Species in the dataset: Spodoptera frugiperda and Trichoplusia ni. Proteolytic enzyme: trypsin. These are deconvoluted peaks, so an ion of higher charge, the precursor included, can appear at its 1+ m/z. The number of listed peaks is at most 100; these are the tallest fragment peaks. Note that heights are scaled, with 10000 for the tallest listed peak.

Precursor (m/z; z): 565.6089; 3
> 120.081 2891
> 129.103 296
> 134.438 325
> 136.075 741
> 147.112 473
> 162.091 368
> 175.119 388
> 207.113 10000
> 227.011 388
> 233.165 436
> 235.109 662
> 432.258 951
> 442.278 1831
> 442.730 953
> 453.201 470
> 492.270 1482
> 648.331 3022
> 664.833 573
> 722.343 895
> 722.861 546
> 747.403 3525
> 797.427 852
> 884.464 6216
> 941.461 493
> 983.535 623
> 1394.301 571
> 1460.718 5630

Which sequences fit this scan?
SFNDTFVHVTDLSGR (high, 99%)

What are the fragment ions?
120.081 F immonium, 175.119 y1, 207.113 a2, 235.109 b2, 432.258 y4, 442.730 y8++, 492.270 y9++, 648.331 y6, 664.833 y12-H2O++, 722.343 y13-NH3++, 747.403 y7, 884.464 y8, 983.535 y9, 1460.718 y13

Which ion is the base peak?
The annotation at m/z 207.113 is a2, which stands for the first 2 residues (SF), charge 1+, minus CO.

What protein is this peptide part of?
Ribosomal protein S14 (LOC118268445, Q962R5, Spodoptera frugiperda), residues 36 to 50 (other genes whose proteins hold it: 1).

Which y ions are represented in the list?
y1, y4, y6, y7, y8, y9 and y13.

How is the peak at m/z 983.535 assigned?
m/z 983.535, ion y9, the last 9 residues (VHVTDLSGR), charge 1+.